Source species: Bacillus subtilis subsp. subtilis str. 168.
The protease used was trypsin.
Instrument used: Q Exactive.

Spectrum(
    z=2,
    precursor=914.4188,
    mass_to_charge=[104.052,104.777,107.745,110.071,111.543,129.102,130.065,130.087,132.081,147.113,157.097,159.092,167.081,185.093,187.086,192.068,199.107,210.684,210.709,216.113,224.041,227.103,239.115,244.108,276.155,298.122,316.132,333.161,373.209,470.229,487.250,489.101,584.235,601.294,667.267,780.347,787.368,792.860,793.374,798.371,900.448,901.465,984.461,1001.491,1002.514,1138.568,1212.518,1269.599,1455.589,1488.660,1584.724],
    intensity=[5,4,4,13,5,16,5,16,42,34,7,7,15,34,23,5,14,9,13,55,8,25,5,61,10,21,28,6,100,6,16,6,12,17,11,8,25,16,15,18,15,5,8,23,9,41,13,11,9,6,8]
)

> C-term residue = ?
Lysine, i.e. K.

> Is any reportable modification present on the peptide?
No.

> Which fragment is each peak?
- 104.052: Imm-M
- 110.071: Imm-H
- 129.102: y1-18
- 130.087: y1-17
- 147.113: y1
- 157.097: internal PS-28
- 159.092: Imm-W
- 167.081: internal PS-18
- 185.093: internal PS
- 199.107: internal PE-28
- 216.113: a2
- 227.103: internal PE
- 239.115: internal HT
- 244.108: b2
- 276.155: y2
- 298.122: internal PSM-18
- 316.132: internal PSM
- 373.209: y3
- 470.229: y4-17
- 487.250: y4
- 601.294: y5
- 787.368: y6
- 792.860: y13(2+)
- 900.448: y7
- 984.461: y8-17
- 1001.491: y8
- 1138.568: y9
- 1269.599: y10
- 1584.724: y13

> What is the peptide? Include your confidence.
{"GWPSMMHTIWNNPEK": "firm, 99%"}

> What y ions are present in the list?
y1, y2, y3, y4, y5, y6, y7, y8, y9, y10 and y13.

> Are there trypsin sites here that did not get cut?
None present.

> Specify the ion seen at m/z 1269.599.
m/z: 1269.599 | Ion: y10 | Description: the last 10 residues (MHTIWNNPEK), charge 1+

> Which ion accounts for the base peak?
The peak at m/z 373.209 belongs to y3, i.e. the last 3 residues (PEK), charge 1+.